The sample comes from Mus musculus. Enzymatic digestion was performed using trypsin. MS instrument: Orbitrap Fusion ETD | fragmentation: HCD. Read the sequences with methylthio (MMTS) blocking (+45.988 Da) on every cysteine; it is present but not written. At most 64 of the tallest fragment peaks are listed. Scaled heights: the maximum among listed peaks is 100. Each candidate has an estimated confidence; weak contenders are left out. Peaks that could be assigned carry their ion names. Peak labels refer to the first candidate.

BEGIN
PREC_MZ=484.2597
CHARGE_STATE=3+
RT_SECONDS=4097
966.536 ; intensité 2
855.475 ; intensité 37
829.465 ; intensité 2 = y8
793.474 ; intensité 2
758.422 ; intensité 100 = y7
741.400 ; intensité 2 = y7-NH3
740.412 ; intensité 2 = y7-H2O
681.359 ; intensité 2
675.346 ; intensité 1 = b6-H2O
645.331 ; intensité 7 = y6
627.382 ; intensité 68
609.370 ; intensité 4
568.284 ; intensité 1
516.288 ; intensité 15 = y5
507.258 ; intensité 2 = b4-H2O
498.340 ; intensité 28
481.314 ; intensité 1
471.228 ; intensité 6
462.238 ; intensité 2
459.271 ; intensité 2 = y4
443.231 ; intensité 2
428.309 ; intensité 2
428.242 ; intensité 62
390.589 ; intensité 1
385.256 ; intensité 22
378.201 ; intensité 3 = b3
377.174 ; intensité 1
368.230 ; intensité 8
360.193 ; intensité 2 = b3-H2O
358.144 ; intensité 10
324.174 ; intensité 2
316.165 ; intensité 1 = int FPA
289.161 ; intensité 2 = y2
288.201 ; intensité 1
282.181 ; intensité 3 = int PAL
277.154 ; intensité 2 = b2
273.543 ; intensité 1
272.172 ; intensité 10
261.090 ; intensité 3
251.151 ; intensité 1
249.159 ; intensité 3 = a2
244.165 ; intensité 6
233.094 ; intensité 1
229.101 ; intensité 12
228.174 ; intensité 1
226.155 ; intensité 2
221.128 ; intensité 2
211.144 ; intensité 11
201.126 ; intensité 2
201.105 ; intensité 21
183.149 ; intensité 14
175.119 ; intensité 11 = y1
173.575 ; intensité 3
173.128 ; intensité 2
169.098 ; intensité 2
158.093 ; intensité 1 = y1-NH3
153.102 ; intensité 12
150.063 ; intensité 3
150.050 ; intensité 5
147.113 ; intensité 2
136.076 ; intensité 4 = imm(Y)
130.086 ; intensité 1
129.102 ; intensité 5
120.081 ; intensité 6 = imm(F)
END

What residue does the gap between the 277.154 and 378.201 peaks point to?
Difference 101.047, in line with threonine (T) (residue mass 101.048).

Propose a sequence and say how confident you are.
1. IYTFPALEGGLNR (very high)

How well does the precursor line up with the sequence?
Theory gives m/z 484.2611; the error is then -3.0 ppm.

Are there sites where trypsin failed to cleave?
It has none.

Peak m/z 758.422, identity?
You are looking at y7 at m/z 758.422, which corresponds to the last 7 residues (LEGGLNR), charge 1+.

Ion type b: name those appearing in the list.
b2 and b3.